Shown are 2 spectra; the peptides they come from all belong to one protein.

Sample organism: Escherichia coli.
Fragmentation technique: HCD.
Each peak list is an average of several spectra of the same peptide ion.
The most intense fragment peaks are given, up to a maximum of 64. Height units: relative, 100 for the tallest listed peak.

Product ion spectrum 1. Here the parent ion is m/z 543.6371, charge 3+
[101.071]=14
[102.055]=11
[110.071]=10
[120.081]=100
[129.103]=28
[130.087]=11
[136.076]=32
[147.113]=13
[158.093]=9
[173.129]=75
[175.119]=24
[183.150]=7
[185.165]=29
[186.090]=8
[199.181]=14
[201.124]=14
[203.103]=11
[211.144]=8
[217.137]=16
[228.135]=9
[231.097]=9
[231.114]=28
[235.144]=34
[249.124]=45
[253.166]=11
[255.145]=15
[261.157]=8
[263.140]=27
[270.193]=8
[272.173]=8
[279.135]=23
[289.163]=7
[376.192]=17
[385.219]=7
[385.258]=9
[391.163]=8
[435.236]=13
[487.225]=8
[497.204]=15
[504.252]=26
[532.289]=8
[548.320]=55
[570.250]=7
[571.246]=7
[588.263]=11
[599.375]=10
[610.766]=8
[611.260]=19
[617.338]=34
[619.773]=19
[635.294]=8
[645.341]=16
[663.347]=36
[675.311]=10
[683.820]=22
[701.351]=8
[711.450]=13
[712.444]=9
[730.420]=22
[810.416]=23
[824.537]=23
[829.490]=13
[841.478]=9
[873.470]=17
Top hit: TEATQGIVVILQSGGR
ID confidence: almost certain
Annotated peaks:
[101.071]=14 [immonium Q]
[102.055]=11 [immonium E]
[110.071]=10 [unassigned]
[120.081]=100 [unassigned]
[129.103]=28 [unassigned]
[130.087]=11 [unassigned]
[136.076]=32 [unassigned]
[147.113]=13 [unassigned]
[158.093]=9 [y1-NH3]
[173.129]=75 [unassigned]
[175.119]=24 [y1]
[183.150]=7 [unassigned]
[185.165]=29 [unassigned]
[186.090]=8 [unassigned]
[199.181]=14 [unassigned]
[201.124]=14 [unassigned]
[203.103]=11 [a2]
[211.144]=8 [unassigned]
[217.137]=16 [unassigned]
[228.135]=9 [unassigned]
[231.097]=9 [b2]
[231.114]=28 [unassigned]
[235.144]=34 [unassigned]
[249.124]=45 [unassigned]
[253.166]=11 [unassigned]
[255.145]=15 [unassigned]
[261.157]=8 [unassigned]
[263.140]=27 [unassigned]
[270.193]=8 [unassigned]
[272.173]=8 [unassigned]
[279.135]=23 [unassigned]
[289.163]=7 [y3]
[376.192]=17 [y4]
[385.219]=7 [unassigned]
[385.258]=9 [unassigned]
[391.163]=8 [unassigned]
[435.236]=13 [unassigned]
[487.225]=8 [y5-NH3]
[497.204]=15 [unassigned]
[504.252]=26 [y5]
[532.289]=8 [unassigned]
[548.320]=55 [unassigned]
[570.250]=7 [b6-H2O]
[571.246]=7 [unassigned]
[588.263]=11 [b6]
[599.375]=10 [unassigned]
[610.766]=8 [unassigned]
[611.260]=19 [unassigned]
[617.338]=34 [y6]
[619.773]=19 [unassigned]
[635.294]=8 [unassigned]
[645.341]=16 [unassigned]
[663.347]=36 [unassigned]
[675.311]=10 [unassigned]
[683.820]=22 [unassigned]
[701.351]=8 [b7]
[711.450]=13 [unassigned]
[712.444]=9 [unassigned]
[730.420]=22 [y7]
[810.416]=23 [unassigned]
[824.537]=23 [unassigned]
[829.490]=13 [y8]
[841.478]=9 [unassigned]
[873.470]=17 [unassigned]

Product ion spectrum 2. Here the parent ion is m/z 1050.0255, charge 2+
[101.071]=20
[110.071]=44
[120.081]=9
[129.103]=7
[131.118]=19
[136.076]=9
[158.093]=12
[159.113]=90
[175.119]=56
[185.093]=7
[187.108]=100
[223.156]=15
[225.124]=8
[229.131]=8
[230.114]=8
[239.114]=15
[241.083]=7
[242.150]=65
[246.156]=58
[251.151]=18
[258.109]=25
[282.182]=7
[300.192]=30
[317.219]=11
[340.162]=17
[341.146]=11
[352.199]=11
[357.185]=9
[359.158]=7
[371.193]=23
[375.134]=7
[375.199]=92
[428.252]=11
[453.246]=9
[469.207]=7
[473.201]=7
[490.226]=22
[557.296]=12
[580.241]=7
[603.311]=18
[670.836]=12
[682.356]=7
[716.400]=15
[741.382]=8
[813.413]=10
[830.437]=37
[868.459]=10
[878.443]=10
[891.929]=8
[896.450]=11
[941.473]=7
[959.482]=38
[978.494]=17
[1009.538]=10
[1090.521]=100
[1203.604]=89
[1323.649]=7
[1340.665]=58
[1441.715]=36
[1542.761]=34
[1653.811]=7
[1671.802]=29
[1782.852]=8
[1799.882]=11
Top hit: SVLQETTHLMENLLDEAR
ID confidence: almost certain
Annotated peaks:
[101.071]=20 [immonium Q]
[110.071]=44 [immonium H]
[120.081]=9 [unassigned]
[129.103]=7 [unassigned]
[131.118]=19 [unassigned]
[136.076]=9 [unassigned]
[158.093]=12 [y1-NH3]
[159.113]=90 [a2]
[175.119]=56 [y1]
[185.093]=7 [unassigned]
[187.108]=100 [b2]
[223.156]=15 [internal HL-CO]
[225.124]=8 [unassigned]
[229.131]=8 [y2-NH3]
[230.114]=8 [internal QE-CO]
[239.114]=15 [internal TH]
[241.083]=7 [unassigned]
[242.150]=65 [internal LQ]
[246.156]=58 [y2]
[251.151]=18 [internal HL]
[258.109]=25 [internal QE]
[282.182]=7 [b3-H2O]
[300.192]=30 [b3]
[317.219]=11 [unassigned]
[340.162]=17 [internal TTH]
[341.146]=11 [internal QET-H2O]
[352.199]=11 [internal THL]
[357.185]=9 [y3-H2O]
[359.158]=7 [internal QET]
[371.193]=23 [internal LQE]
[375.134]=7 [internal MEN]
[375.199]=92 [y3]
[428.252]=11 [b4]
[453.246]=9 [internal TTHL]
[469.207]=7 [internal ETTH]
[473.201]=7 [y4-NH3]
[490.226]=22 [y4]
[557.296]=12 [b5]
[580.241]=7 [unassigned]
[603.311]=18 [y5]
[670.836]=12 [y11++]
[682.356]=7 [unassigned]
[716.400]=15 [y6]
[741.382]=8 [b7-H2O]
[813.413]=10 [y7-NH3]
[830.437]=37 [y7]
[868.459]=10 [a8]
[878.443]=10 [b8-H2O]
[891.929]=8 [y15-NH3++]
[896.450]=11 [b8]
[941.473]=7 [y8-H2O]
[959.482]=38 [y8]
[978.494]=17 [unassigned]
[1009.538]=10 [b9]
[1090.521]=100 [y9]
[1203.604]=89 [y10]
[1323.649]=7 [y11-NH3]
[1340.665]=58 [y11]
[1441.715]=36 [y12]
[1542.761]=34 [y13]
[1653.811]=7 [unassigned]
[1671.802]=29 [y14]
[1782.852]=8 [unassigned]
[1799.882]=11 [unassigned]

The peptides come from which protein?
Chemotaxis protein CheA (cheA, P07363).

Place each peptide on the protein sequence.
SVLQETTHLMENLLDEAR (60-77), TEATQGIVVILQSGGR (575-590).

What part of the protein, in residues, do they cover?
The covered part amounts to 34 of 654 residues (5%).